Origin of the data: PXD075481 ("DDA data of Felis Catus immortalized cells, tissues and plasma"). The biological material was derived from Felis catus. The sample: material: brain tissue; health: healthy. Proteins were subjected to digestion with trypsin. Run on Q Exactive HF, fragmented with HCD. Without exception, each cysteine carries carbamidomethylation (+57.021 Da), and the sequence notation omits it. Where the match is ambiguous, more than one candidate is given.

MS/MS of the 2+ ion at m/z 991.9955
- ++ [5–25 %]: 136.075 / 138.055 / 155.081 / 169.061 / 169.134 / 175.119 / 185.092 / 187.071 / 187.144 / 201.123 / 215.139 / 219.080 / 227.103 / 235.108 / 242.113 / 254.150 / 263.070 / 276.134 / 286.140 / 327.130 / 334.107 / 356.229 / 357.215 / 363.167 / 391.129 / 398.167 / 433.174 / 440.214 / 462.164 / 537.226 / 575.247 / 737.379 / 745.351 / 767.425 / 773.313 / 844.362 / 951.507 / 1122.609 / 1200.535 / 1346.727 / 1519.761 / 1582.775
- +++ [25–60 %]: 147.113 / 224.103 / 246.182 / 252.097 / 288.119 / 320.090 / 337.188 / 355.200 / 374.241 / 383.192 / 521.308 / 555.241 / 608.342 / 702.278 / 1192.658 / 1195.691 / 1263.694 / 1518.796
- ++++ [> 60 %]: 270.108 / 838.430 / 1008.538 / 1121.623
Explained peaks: {"147.11": "y1", "169.06": "b2-18", "187.07": "b2", "187.14": "internal-TI-28", "215.14": "internal-TI", "219.08": "internal-M(+15.99)A", "235.11": "internal-SF", "246.18": "y2", "263.07": "internal-DM(+15.99)", "270.11": "b3-18", "276.13": "internal-FQ", "286.14": "internal-IGD", "288.12": "b3", "320.09": "internal-GDM(+15.99)", "334.11": "internal-DM(+15.99)A", "356.23": "y3-18", "357.22": "y3-17", "363.17": "internal-SFQ", "374.24": "y3", "383.19": "b4-18", "391.13": "internal-GDM(+15.99)A", "433.17": "internal-IGDM(+15.99)", "440.21": "b5-18", "521.31": "y4", "555.24": "b6-18", "608.34": "y5", "702.28": "b7-18", "737.38": "y6", "773.31": "b8-18", "838.43": "y7", "951.51": "y8", "1008.54": "y9", "1121.62": "y10", "1192.66": "y11", "1263.69": "y12", "1346.73": "y13-64", "1582.78": "y15"}
Ranked matches:
1) EGTIGDM(+15.99)AALGITESFQVK (99%)
Monoisotopic mass: 1981.9667 Da; Precursor error: +4.9 ppm; Share of listed intensity explained: 68%; Cleavages seen: 15 of 18; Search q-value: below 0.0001; Protein's organism: Felis catus; Observed mass: 1981.976 Da; Order taken from the database: E1-G2, G5-M7